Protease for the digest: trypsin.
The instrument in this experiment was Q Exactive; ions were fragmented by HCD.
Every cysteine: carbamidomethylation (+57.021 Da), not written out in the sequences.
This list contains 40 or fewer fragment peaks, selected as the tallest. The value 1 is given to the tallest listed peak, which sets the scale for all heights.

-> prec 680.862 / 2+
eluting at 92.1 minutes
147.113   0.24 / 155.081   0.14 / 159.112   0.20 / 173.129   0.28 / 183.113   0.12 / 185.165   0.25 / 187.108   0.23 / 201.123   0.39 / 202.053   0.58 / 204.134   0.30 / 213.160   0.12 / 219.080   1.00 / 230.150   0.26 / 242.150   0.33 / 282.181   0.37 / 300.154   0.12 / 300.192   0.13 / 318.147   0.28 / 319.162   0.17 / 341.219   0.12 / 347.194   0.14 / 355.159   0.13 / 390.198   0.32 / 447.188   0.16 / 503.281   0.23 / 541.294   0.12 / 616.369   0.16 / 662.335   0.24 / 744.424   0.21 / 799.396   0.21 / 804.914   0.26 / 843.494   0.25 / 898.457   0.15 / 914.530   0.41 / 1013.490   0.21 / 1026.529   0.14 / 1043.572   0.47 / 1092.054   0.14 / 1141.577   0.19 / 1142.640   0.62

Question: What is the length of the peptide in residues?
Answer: Number of residues: 13.

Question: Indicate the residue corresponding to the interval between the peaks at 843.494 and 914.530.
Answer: The step is 71.036; alanine (A) has residue mass 71.037 and matches it.

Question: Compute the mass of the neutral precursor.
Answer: The expression (m/z − 1.00728) × 2 evaluates to 1359.709 Da.

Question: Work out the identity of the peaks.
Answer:
219.080,b2
1142.640,y11
1043.572,y10
914.530,y9
242.150,int(QL)
390.198,y4
204.134,y2
318.147,b3
843.494,y8
147.113,y1
187.108,y2-NH3
503.281,y5
744.424,y7
319.162,y3
447.188,b4
616.369,y6
155.081,b2-CH4SO
341.219,int(VQL)
300.154,int(VEA)

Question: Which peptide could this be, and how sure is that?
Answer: AM[Oxidation]VEAVQLIADGK (confidence 0.99)
Likely also present: LSVLQMDVTKPEQIKDVHSEVAEK (4+, m/z 681.61): b2 201.123, b3 300.192, y3 347.194, y6 662.335, y7 799.396, y8 898.457, y9 1013.490, y10 1141.577